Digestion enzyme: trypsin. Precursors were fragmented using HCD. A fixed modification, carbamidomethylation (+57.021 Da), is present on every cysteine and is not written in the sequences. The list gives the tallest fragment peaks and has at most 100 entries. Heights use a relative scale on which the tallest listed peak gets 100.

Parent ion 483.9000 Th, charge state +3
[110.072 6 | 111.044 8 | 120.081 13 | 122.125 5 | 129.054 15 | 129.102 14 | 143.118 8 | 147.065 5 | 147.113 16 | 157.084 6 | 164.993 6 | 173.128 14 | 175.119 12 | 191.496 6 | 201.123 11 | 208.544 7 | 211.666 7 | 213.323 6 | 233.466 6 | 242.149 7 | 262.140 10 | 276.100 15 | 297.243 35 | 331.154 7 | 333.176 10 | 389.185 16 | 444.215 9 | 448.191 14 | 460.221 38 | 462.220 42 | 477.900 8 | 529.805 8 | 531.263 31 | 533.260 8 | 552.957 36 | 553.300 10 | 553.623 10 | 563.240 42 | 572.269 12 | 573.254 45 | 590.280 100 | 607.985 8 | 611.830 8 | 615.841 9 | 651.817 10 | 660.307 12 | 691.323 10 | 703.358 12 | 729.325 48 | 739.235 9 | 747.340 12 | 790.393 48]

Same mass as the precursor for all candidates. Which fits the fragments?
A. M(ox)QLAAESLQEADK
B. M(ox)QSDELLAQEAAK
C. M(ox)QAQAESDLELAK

Pick A, M(ox)QLAAESLQEADK. Series b and y, matched ions: 13 for A, 2 for B and 2 for C.

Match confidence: very high
Marked peaks: 147.113 = y1; 262.140 = y2; 333.176 = y3; 462.220 = y4; 590.280 = y5; 703.358 = y6; 790.393 = y7; 276.100 = b2; 389.185 = b3; 460.221 = b4; 531.263 = b5; 660.307 = b6; 747.340 = b7; 129.102 = y1-H2O; 444.215 = y4-H2O; 572.269 = y5-H2O; 573.254 = y5-NH3; 729.325 = b7-H2O; 477.900 = prec-H2O+++; 173.128 = internal SL-CO; 201.123 = internal SL; 242.149 = internal QL